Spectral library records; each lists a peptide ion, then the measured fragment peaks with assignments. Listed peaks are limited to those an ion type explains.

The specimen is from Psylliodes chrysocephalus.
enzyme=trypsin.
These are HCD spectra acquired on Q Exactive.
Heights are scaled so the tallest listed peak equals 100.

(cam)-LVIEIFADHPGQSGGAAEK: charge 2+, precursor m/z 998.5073
1726.840 (33.2) <y17> | 1613.754 (23.7) <y16> | 1484.714 (19.3) <y15> | 1371.629 (44.8) <y14> | 1224.561 (24.3) <y13> | 1153.528 (22.3) <y12> | 1095.585 (12.6) <b9> | 1038.495 (23.2) <y11> | 913.455 (8.3) <y18^2> | 901.438 (71.6) <y10>
863.923 (25.5) <y17^2> | 807.383 (7.6) <y16^2> | 804.382 (9.8) <y9> | 772.460 (7.1) <b6> | 742.859 (8.6) <y15^2> | 619.304 (7.8) <y7> | 512.308 (71.9) <b4> | 383.265 (34.8) <b3> | 347.192 (9.4) <y3> | 276.155 (9.4) <y2>
270.181 (85.1) <b2> | 258.145 (7.9) <y2-18> | 243.135 (5.5) <int IE> | 242.186 (100.0) <a2> | 147.113 (9.4) <y1> | 143.118 (44.1) <a1>
Reliability: 90%

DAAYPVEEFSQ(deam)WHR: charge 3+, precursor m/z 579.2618
1315.609 (7.5) <y10> | 1218.555 (14.8) <y9> | 1119.486 (46.6) <y8> | 1101.470 (4.0) <y8-18> | 990.443 (22.2) <y7> | 861.402 (20.1) <y6> | 739.841 (13.3) <y11^2> | 714.332 (21.3) <y5> | 658.308 (72.2) <y10^2> | 649.308 (5.9) <y10-18^2>
627.302 (5.8) <y4> | 609.779 (7.7) <y9^2> | 609.288 (2.8) <y4-18> | 602.281 (2.9) <int PVEEF> | 560.246 (8.9) <y8^2> | 551.243 (5.5) <y8-18^2> | 498.257 (16.3) <y3> | 455.214 (13.2) <int PVEE> | 421.171 (1.8) <b4> | 358.161 (1.7) <int VEE>
332.161 (1.8) <int AYP> | 326.171 (17.1) <int PVE> | 312.177 (12.2) <y2> | 261.122 (5.4) <int YP> | 258.108 (65.8) <b3> | 235.108 (4.5) <int AY> | 233.128 (3.8) <int YP-28> | 229.119 (5.1) <int VE> | 207.113 (18.8) <int AY-28> | 201.123 (11.0) <int VE-28>
197.128 (28.6) <int PV> | 187.071 (100.0) <b2> | 175.119 (20.8) <y1> | 169.134 (58.2) <int PV-28> | 159.089 (2.8) <imm. W> | 159.076 (80.6) <a2> | 136.076 (50.0) <imm. Y> | 120.081 (7.5) <imm. F>
Reliability: 99%